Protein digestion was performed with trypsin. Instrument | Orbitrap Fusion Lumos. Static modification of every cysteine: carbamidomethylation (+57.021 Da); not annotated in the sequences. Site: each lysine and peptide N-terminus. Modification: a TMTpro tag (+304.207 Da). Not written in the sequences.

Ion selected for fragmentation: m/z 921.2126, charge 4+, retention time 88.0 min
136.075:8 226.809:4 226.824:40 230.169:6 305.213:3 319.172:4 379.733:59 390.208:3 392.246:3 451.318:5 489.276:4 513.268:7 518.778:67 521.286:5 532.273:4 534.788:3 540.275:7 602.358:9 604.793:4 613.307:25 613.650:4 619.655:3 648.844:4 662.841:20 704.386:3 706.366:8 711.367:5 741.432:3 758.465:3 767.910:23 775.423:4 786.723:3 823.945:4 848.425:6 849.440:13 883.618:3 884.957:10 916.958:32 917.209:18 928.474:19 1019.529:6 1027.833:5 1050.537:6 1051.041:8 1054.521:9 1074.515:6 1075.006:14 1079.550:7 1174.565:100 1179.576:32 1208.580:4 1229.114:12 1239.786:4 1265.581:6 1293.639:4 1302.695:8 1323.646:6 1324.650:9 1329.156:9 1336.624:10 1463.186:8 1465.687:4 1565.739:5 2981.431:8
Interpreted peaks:
| m/z | ion |
|---|---|
| 319.172 | y3 |
| 390.208 | y4 |
| 489.276 | y5 |
| 602.358 | y6 |
| 758.465 | y7 |
| 379.733 | y7^2+ |
| 518.778 | y9^2+ |
| 848.425 | y15^2+ |
| 1074.515 | y19^2+ |
| 1179.576 | y21^2+ |
| 786.723 | y21^3+ |
| 1229.114 | y22^2+ |
| 1293.639 | y23^2+ |
| 1329.156 | y24^2+ |
| 1054.521 | y28^3+ |
| 392.246 | b1 |
| 521.286 | b2 |
| 706.366 | b4 |
| 513.268 | b6^2+ |
| 613.307 | b8^2+ |
| 662.841 | b9^2+ |
| 711.367 | b10^2+ |
| 767.910 | b11^2+ |
| 849.440 | b12^2+ |
| 884.957 | b13^2+ |
| 928.474 | b14^2+ |
| 1050.537 | b16^2+ |
| 1323.646 | b21^2+ |
| 741.432 | y7-NH3 |
| 1019.529 | y9-NH3 |
| 1265.581 | y11-NH3 |
| 1336.624 | y12-NH3 |
| 1565.739 | y14-NH3 |
| 1079.550 | b7-NH3 |
| 540.275 | b7-NH3^2+ |
| 1208.580 | b8-NH3 |
| 604.793 | b8-NH3^2+ |
| 916.958 | precursor-NH3^4+ |
| 532.273 | PLYAS internal |
| 136.075 | immonium Y |
| 305.213 | cleaved tag |
| 917.209 | precursor-NH3^4+ M+1 |
| 1051.041 | b16^2+ M+1 |
ID: SENAYRAEVPLYASMLTQAMDYDRIVAGSR (confidence 0.99)
PTMs: only the fixed ones; Formula: C153[13C]7H254N42[15N]2O51S2; Explained intensity: 67%; Backbone bonds with an ion: 20 of 29; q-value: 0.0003; Residues whose order the peaks leave open: N3-A4, Y5-R6, T17-D21, Y22-D23, G28-R30